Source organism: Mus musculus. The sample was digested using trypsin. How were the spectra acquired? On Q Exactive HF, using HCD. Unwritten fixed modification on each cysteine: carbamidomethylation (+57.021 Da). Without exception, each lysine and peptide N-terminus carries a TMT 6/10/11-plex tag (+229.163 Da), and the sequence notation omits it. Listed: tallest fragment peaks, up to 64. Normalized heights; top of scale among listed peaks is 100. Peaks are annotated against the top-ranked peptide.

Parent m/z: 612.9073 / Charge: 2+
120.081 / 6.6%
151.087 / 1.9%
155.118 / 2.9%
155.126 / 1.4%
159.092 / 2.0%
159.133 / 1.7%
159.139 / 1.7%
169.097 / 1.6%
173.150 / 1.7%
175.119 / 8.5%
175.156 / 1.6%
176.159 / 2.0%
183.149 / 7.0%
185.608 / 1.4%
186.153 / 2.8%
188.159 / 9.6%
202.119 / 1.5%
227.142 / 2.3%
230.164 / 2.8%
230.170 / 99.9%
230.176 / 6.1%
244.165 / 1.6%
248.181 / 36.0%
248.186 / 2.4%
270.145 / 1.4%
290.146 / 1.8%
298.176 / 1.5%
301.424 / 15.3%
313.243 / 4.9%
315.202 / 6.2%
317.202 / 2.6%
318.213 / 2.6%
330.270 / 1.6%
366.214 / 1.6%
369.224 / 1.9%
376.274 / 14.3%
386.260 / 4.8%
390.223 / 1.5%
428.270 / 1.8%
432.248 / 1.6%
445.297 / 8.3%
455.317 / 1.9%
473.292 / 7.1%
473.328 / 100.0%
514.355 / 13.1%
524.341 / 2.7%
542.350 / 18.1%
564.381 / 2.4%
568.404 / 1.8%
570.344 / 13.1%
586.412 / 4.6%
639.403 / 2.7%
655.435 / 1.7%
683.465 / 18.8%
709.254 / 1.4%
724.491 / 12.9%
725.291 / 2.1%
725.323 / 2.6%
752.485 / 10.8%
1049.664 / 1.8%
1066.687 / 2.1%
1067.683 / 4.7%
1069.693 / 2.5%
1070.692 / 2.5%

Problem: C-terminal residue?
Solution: It is lysine (K).

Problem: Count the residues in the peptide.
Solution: 7 residues long.

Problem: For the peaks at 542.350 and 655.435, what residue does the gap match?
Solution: The step is 113.085; leucine or isoleucine (L/I) has residue mass 113.084 and matches it.

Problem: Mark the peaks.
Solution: 376.274 y1, 473.328 y2, 683.465 y4, 542.350 b3, 655.435 b4, 752.485 b5, 455.317 y2-H2O, 524.341 b3-H2O, 514.355 a3, 724.491 a5, 230.170 intact tag

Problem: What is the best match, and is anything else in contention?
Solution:
  LAQIPPK - probable, 90%

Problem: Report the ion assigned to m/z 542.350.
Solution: m/z 542.350 = b3; the first 3 residues (LAQ), charge 1+.

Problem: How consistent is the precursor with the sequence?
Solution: The deviation from the calculated m/z of 612.9076 is -0.6 ppm.

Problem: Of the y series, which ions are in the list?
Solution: y1, y2 and y4.